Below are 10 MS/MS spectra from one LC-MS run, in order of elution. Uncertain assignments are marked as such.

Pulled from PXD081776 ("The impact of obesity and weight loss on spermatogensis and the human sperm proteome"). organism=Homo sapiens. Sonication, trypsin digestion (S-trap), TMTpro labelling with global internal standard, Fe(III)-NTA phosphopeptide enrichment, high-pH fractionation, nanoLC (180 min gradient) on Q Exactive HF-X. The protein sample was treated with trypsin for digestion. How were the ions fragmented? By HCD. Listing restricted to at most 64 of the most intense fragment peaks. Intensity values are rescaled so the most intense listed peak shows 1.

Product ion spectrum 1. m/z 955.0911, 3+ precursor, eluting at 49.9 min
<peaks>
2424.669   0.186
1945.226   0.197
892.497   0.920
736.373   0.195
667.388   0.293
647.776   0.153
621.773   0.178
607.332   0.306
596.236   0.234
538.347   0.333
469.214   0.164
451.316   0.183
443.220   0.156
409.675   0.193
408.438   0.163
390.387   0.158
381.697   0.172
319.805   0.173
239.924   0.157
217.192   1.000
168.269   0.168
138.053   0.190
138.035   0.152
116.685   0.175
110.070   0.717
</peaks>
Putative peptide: [TMTpro]-SSQES[Phospho]GEETGSQENHPQESK[TMTpro]
Posterior probability: 0.55
Competing matches: [TMTpro]-SSQESGEETGS[Phospho]QENHPQESK[TMTpro] (prob. 0.20); [TMTpro]-SSQESGEET[Phospho]GSQENHPQESK[TMTpro] (prob. 0.15)
Explained peaks for the first candidate:
<peaks>
2424.669   0.186 [none]
1945.226   0.197 [none]
892.497   0.920 [y_5]
736.373   0.195 [b_4]
667.388   0.293 [y_3]
647.776   0.153 [none]
621.773   0.178 [none]
607.332   0.306 [b_3]
596.236   0.234 [none]
538.347   0.333 [y_2]
469.214   0.164 [none]
451.316   0.183 [y_1]
443.220   0.156 [none]
409.675   0.193 [none]
408.438   0.163 [none]
390.387   0.158 [none]
381.697   0.172 [none]
319.805   0.173 [none]
239.924   0.157 [none]
217.192   1.000 [none]
168.269   0.168 [none]
138.053   0.190 [none]
138.035   0.152 [none]
116.685   0.175 [none]
110.070   0.717 [immonium H]
</peaks>

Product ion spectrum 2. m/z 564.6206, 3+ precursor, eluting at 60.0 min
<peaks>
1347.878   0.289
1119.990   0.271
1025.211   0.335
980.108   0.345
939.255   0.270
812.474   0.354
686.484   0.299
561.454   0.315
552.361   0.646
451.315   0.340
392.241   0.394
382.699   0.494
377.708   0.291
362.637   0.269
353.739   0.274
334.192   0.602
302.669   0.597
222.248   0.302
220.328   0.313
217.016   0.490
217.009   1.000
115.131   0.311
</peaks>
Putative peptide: [TMTpro]-SHS[Phospho]PSPYTK[TMTpro]
Posterior probability: 0.75
Competing matches: [TMTpro]-SHSPS[Phospho]PYTK[TMTpro] (prob. 0.20)
Explained peaks for the first candidate:
<peaks>
1347.878   0.289 [none]
1119.990   0.271 [none]
1025.211   0.335 [none]
980.108   0.345 [none]
939.255   0.270 [none]
812.474   0.354 [y_4]
686.484   0.299 [none]
561.454   0.315 [none]
552.361   0.646 [y_2]
451.315   0.340 [y_1]
392.241   0.394 [b_1]
382.699   0.494 [none]
377.708   0.291 [none]
362.637   0.269 [none]
353.739   0.274 [none]
334.192   0.602 [none]
302.669   0.597 [none]
222.248   0.302 [none]
220.328   0.313 [none]
217.016   0.490 [none]
217.009   1.000 [none]
115.131   0.311 [none]
</peaks>

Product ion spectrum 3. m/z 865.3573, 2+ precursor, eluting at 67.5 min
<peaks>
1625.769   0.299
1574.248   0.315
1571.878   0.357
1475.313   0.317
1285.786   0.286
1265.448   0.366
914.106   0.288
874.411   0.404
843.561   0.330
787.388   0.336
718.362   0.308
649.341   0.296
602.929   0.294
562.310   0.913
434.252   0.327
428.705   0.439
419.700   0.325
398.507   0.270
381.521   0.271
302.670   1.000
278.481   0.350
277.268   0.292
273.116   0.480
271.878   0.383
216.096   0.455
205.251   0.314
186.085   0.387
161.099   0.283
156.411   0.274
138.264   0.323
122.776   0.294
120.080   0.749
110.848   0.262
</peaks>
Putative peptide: [TMTpro]-EQSSSSFS[Phospho]QGQSS
Posterior probability: 0.25
Competing matches: [TMTpro]-EQSSSSFSQGQS[Phospho]S (prob. 0.20); [TMTpro]-EQSSSS[Phospho]FSQGQSS (prob. 0.20); [TMTpro]-EQSSS[Phospho]SFSQGQSS (prob. 0.10)
Explained peaks for the first candidate:
<peaks>
1625.769   0.299 [none]
1574.248   0.315 [none]
1571.878   0.357 [none]
1475.313   0.317 [none]
1285.786   0.286 [none]
1265.448   0.366 [none]
914.106   0.288 [none]
874.411   0.404 [none]
843.561   0.330 [none]
787.388   0.336 [none]
718.362   0.308 [b_4-H2O]
649.341   0.296 [b_3]
602.929   0.294 [none]
562.310   0.913 [b_2]
434.252   0.327 [b_1]
428.705   0.439 [none]
419.700   0.325 [none]
398.507   0.270 [none]
381.521   0.271 [none]
302.670   1.000 [none]
278.481   0.350 [none]
277.268   0.292 [none]
273.116   0.480 [none]
271.878   0.383 [none]
216.096   0.455 [none]
205.251   0.314 [none]
186.085   0.387 [none]
161.099   0.283 [none]
156.411   0.274 [none]
138.264   0.323 [none]
122.776   0.294 [none]
120.080   0.749 [immonium F]
110.848   0.262 [none]
</peaks>

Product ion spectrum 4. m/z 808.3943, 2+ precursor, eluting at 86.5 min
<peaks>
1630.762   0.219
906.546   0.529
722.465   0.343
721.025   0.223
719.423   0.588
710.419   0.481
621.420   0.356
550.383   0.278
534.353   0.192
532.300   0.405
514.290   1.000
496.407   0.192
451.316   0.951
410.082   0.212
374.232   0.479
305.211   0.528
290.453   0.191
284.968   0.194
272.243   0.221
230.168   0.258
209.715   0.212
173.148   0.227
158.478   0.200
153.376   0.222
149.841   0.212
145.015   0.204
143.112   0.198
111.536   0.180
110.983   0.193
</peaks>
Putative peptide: [TMTpro]-S[Phospho]AS[Phospho]PSTAVK[TMTpro]
Posterior probability: 0.60
Competing matches: [TMTpro]-S[Phospho]ASPS[Phospho]TAVK[TMTpro] (prob. 0.25); [TMTpro]-SAS[Phospho]PS[Phospho]TAVK[TMTpro] (prob. 0.10)
Explained peaks for the first candidate:
<peaks>
1630.762   0.219 [none]
906.546   0.529 [y_6]
722.465   0.343 [y_4]
721.025   0.223 [none]
719.423   0.588 [none]
710.419   0.481 [none]
621.420   0.356 [y_3]
550.383   0.278 [y_2]
534.353   0.192 [none]
532.300   0.405 [none]
514.290   1.000 [none]
496.407   0.192 [none]
451.316   0.951 [y_1]
410.082   0.212 [none]
374.232   0.479 [none]
305.211   0.528 [tag ion]
290.453   0.191 [none]
284.968   0.194 [none]
272.243   0.221 [none]
230.168   0.258 [none]
209.715   0.212 [none]
173.148   0.227 [none]
158.478   0.200 [none]
153.376   0.222 [none]
149.841   0.212 [none]
145.015   0.204 [none]
143.112   0.198 [none]
111.536   0.180 [none]
110.983   0.193 [none]
</peaks>

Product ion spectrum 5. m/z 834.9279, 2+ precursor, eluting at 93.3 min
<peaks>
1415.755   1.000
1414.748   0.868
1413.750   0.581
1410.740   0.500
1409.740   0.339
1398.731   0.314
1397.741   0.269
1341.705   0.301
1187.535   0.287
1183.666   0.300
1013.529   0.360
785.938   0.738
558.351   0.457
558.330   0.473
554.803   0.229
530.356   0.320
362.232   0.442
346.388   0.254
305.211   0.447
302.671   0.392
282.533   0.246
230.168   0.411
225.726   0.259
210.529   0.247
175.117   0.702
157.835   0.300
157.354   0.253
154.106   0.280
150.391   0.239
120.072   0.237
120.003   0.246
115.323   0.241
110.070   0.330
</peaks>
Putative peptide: [TMTpro]-GPVGT[Phospho]VSEAQLAR
Posterior probability: 0.50
Competing matches: [TMTpro]-GPVGTVS[Phospho]EAQLAR (prob. 0.35)
Explained peaks for the first candidate:
<peaks>
1415.755   1.000 [none]
1414.748   0.868 [none]
1413.750   0.581 [none]
1410.740   0.500 [none]
1409.740   0.339 [none]
1398.731   0.314 [none]
1397.741   0.269 [none]
1341.705   0.301 [none]
1187.535   0.287 [none]
1183.666   0.300 [none]
1013.529   0.360 [y_10-H3PO4]
785.938   0.738 [prec-H3PO4++]
558.351   0.457 [b_3]
558.330   0.473 [y_5]
554.803   0.229 [none]
530.356   0.320 [a_3]
362.232   0.442 [b_1]
346.388   0.254 [none]
305.211   0.447 [none]
302.671   0.392 [none]
282.533   0.246 [none]
230.168   0.411 [none]
225.726   0.259 [none]
210.529   0.247 [none]
175.117   0.702 [y_1]
157.835   0.300 [none]
157.354   0.253 [none]
154.106   0.280 [none]
150.391   0.239 [none]
120.072   0.237 [none]
120.003   0.246 [none]
115.323   0.241 [none]
110.070   0.330 [none]
</peaks>

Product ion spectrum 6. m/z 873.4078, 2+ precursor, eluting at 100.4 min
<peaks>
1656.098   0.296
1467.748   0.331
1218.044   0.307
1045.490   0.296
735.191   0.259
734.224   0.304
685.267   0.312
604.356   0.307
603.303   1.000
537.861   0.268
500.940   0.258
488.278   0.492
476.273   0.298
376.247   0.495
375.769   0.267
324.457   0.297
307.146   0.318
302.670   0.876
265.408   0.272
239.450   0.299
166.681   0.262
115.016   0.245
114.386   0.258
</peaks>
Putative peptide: [TMTpro]-ALDVS[Phospho]ASDDEIAR
Posterior probability: 0.65
Competing matches: [TMTpro]-ALDVSAS[Phospho]DDEIAR (prob. 0.20)
Explained peaks for the first candidate:
<peaks>
1656.098   0.296 [none]
1467.748   0.331 [none]
1218.044   0.307 [none]
1045.490   0.296 [none]
735.191   0.259 [none]
734.224   0.304 [none]
685.267   0.312 [none]
604.356   0.307 [b_3]
603.303   1.000 [y_5]
537.861   0.268 [none]
500.940   0.258 [none]
488.278   0.492 [y_4]
476.273   0.298 [none]
376.247   0.495 [b_1]
375.769   0.267 [none]
324.457   0.297 [none]
307.146   0.318 [none]
302.670   0.876 [none]
265.408   0.272 [none]
239.450   0.299 [none]
166.681   0.262 [none]
115.016   0.245 [none]
114.386   0.258 [none]
</peaks>

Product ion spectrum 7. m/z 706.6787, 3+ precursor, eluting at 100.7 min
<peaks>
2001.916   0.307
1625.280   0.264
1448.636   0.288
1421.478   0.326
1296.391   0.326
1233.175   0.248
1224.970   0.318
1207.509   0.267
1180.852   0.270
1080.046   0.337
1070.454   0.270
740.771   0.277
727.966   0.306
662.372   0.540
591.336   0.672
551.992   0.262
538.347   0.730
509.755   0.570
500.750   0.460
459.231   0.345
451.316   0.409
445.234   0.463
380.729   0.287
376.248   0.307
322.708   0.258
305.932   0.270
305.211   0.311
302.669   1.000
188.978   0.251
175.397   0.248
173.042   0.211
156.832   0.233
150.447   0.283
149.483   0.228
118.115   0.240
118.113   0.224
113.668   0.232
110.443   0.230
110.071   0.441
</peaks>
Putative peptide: [TMTpro]-ASQAGS[Phospho]ETLM[Oxidation]GFSK[TMTpro]
Posterior probability: 0.85
Formula: C75[13C]14H147N18[15N]4O32PS | Monoisotopic mass: 2117.0361 Da | Precursor error: -10.3 ppm | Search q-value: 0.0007 | Residues the ladder does not order: S2-Q3, G5-L9, M10-F12
Explained peaks:
<peaks>
2001.916   0.307 [none]
1625.280   0.264 [none]
1448.636   0.288 [none]
1421.478   0.326 [none]
1296.391   0.326 [none]
1233.175   0.248 [none]
1224.970   0.318 [none]
1207.509   0.267 [none]
1180.852   0.270 [none]
1080.046   0.337 [none]
1070.454   0.270 [none]
740.771   0.277 [none]
727.966   0.306 [none]
662.372   0.540 [b_4]
591.336   0.672 [b_3]
551.992   0.262 [none]
538.347   0.730 [y_2]
509.755   0.570 [none]
500.750   0.460 [none]
459.231   0.345 [none]
451.316   0.409 [y_1]
445.234   0.463 [y_5++]
380.729   0.287 [none]
376.248   0.307 [b_1]
322.708   0.258 [none]
305.932   0.270 [none]
305.211   0.311 [tag ion]
302.669   1.000 [none]
188.978   0.251 [none]
175.397   0.248 [none]
173.042   0.211 [none]
156.832   0.233 [none]
150.447   0.283 [none]
149.483   0.228 [none]
118.115   0.240 [none]
118.113   0.224 [none]
113.668   0.232 [none]
110.443   0.230 [none]
110.071   0.441 [none]
</peaks>

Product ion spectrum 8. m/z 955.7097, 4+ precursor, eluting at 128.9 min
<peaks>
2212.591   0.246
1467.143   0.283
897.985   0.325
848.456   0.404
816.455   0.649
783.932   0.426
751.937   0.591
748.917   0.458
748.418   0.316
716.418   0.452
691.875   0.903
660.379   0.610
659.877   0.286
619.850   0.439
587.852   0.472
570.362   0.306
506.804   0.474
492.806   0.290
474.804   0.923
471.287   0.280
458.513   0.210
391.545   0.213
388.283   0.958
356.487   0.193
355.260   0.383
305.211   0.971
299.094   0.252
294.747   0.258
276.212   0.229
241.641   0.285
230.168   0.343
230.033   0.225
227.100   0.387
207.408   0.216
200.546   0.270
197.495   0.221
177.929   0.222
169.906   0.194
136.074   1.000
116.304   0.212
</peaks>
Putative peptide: [TMTpro]-K[TMTpro]M[Oxidation]GAPESGLAEY[Phospho]LFDK[TMTpro]HTLGDSDNES
Posterior probability: 0.80
Competing matches: [TMTpro]-K[TMTpro]M[Oxidation]GAPESGLAEYLFDK[TMTpro]HTLGDS[Phospho]DNES (prob. 0.05)
Explained peaks for the first candidate:
<peaks>
2212.591   0.246 [none]
1467.143   0.283 [none]
897.985   0.325 [none]
848.456   0.404 [b_11++]
816.455   0.649 [none]
783.932   0.426 [b_10++]
751.937   0.591 [none]
748.917   0.458 [b_9++ isotope]
748.418   0.316 [b_9++]
716.418   0.452 [none]
691.875   0.903 [b_8++]
660.379   0.610 [none]
659.877   0.286 [none]
619.850   0.439 [b_6++]
587.852   0.472 [none]
570.362   0.306 [none]
506.804   0.474 [b_4++]
492.806   0.290 [none]
474.804   0.923 [none]
471.287   0.280 [b_3++]
458.513   0.210 [none]
391.545   0.213 [none]
388.283   0.958 [none]
356.487   0.193 [none]
355.260   0.383 [none]
305.211   0.971 [tag ion]
299.094   0.252 [none]
294.747   0.258 [none]
276.212   0.229 [none]
241.641   0.285 [none]
230.168   0.343 [none]
230.033   0.225 [none]
227.100   0.387 [none]
207.408   0.216 [none]
200.546   0.270 [none]
197.495   0.221 [none]
177.929   0.222 [none]
169.906   0.194 [none]
136.074   1.000 [immonium Y]
116.304   0.212 [none]
</peaks>

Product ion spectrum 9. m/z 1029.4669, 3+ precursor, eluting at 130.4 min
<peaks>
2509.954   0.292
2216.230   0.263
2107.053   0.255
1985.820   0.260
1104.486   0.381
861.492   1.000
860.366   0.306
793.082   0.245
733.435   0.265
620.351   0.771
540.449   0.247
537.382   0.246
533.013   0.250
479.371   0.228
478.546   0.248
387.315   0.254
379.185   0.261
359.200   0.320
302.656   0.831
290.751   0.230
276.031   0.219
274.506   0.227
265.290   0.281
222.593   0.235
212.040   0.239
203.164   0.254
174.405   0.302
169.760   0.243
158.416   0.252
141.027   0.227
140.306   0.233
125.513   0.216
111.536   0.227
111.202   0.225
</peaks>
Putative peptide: [TMTpro]-SLDIQPS[Phospho]SEGLGPTSEPFPSSDDSPR
Posterior probability: 0.25
Competing matches: [TMTpro]-SLDIQPSS[Phospho]EGLGPTSEPFPSSDDSPR (prob. 0.20); [TMTpro]-SLDIQPSSEGLGPTS[Phospho]EPFPSSDDSPR (prob. 0.10); [TMTpro]-SLDIQPSSEGLGPT[Phospho]SEPFPSSDDSPR (prob. 0.05)
Explained peaks for the first candidate:
<peaks>
2509.954   0.292 [none]
2216.230   0.263 [none]
2107.053   0.255 [none]
1985.820   0.260 [none]
1104.486   0.381 [y_10]
861.492   1.000 [b_5]
860.366   0.306 [y_8]
793.082   0.245 [none]
733.435   0.265 [b_4]
620.351   0.771 [b_3]
540.449   0.247 [none]
537.382   0.246 [none]
533.013   0.250 [none]
479.371   0.228 [none]
478.546   0.248 [none]
387.315   0.254 [none]
379.185   0.261 [none]
359.200   0.320 [y_3]
302.656   0.831 [none]
290.751   0.230 [none]
276.031   0.219 [none]
274.506   0.227 [none]
265.290   0.281 [none]
222.593   0.235 [none]
212.040   0.239 [none]
203.164   0.254 [none]
174.405   0.302 [none]
169.760   0.243 [none]
158.416   0.252 [none]
141.027   0.227 [none]
140.306   0.233 [none]
125.513   0.216 [none]
111.536   0.227 [none]
111.202   0.225 [none]
</peaks>

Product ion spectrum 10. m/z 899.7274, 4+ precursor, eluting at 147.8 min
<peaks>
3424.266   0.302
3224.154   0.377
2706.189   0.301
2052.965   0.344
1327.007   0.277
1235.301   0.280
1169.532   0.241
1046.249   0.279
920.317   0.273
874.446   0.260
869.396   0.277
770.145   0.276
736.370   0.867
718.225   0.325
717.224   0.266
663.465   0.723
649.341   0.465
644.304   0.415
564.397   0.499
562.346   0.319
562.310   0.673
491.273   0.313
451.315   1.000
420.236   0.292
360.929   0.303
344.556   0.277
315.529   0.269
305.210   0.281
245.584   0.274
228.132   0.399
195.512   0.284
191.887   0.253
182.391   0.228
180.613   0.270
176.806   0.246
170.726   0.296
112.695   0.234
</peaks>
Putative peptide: [TMTpro]-DAASSSS[Phospho]EGNLNLGSLEEK[TMTpro]EIIVIK[TMTpro]
Posterior probability: 0.40
Competing matches: [TMTpro]-DAASSS[Phospho]SEGNLNLGSLEEK[TMTpro]EIIVIK[TMTpro] (prob. 0.30); [TMTpro]-DAASSSSEGNLNLGS[Phospho]LEEK[TMTpro]EIIVIK[TMTpro] (prob. 0.20)
Explained peaks for the first candidate:
<peaks>
3424.266   0.302 [none]
3224.154   0.377 [none]
2706.189   0.301 [none]
2052.965   0.344 [none]
1327.007   0.277 [none]
1235.301   0.280 [none]
1169.532   0.241 [none]
1046.249   0.279 [none]
920.317   0.273 [none]
874.446   0.260 [none]
869.396   0.277 [none]
770.145   0.276 [none]
736.370   0.867 [b_5]
718.225   0.325 [none]
717.224   0.266 [none]
663.465   0.723 [y_3]
649.341   0.465 [b_4]
644.304   0.415 [none]
564.397   0.499 [y_2]
562.346   0.319 [none]
562.310   0.673 [b_3]
491.273   0.313 [b_2]
451.315   1.000 [y_1]
420.236   0.292 [b_1]
360.929   0.303 [none]
344.556   0.277 [none]
315.529   0.269 [none]
305.210   0.281 [tag ion]
245.584   0.274 [none]
228.132   0.399 [none]
195.512   0.284 [none]
191.887   0.253 [none]
182.391   0.228 [none]
180.613   0.270 [none]
176.806   0.246 [none]
170.726   0.296 [none]
112.695   0.234 [none]
</peaks>